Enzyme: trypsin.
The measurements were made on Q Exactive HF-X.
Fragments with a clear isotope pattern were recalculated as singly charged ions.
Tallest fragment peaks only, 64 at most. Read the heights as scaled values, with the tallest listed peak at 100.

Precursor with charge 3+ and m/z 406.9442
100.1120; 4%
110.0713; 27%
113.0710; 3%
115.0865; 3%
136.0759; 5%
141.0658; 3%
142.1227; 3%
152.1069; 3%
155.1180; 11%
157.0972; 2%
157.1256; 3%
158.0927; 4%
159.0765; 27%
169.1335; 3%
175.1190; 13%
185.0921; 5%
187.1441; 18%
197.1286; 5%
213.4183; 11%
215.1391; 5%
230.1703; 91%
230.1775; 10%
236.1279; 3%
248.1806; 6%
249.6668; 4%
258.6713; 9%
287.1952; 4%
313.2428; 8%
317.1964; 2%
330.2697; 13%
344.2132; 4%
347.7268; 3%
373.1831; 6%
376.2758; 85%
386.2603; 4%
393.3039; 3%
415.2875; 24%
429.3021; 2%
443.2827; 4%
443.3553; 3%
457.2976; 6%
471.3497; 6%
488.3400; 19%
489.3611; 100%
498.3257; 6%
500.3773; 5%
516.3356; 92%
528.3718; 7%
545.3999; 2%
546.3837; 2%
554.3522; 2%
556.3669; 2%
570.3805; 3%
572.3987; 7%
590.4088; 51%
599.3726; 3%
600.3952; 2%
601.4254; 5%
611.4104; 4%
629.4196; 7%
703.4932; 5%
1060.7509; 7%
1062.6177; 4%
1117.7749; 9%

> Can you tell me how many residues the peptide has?
7 residues in total.

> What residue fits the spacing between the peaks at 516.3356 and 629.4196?
Gap: 113.0840 | Match: leucine or isoleucine (L/I) | Residue mass: 113.0841

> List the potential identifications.
* TGK[TMT6plex]LTLK[TMT6plex] | confident

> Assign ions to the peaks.
141.0658 b2-H2O, 159.0765 b2, 187.1441 internal LT-CO, 197.1286 internal LT-H2O, 215.1391 internal LT, 230.1703 intact tag, 249.6668 b3-H2O++, 258.6713 b3++, 287.1952 y3-NH3++, 376.2758 y1, 415.2875 internal GK[TMT6plex], 471.3497 y2-H2O, 488.3400 a3, 489.3611 y2, 498.3257 b3-H2O, 516.3356 b3, 528.3718 internal GK[TMT6plex]L, 572.3987 y3-H2O, 590.4088 y3, 601.4254 a4, 611.4104 b4-H2O, 629.4196 b4, 703.4932 y4, 1060.7509 y5, 1117.7749 y6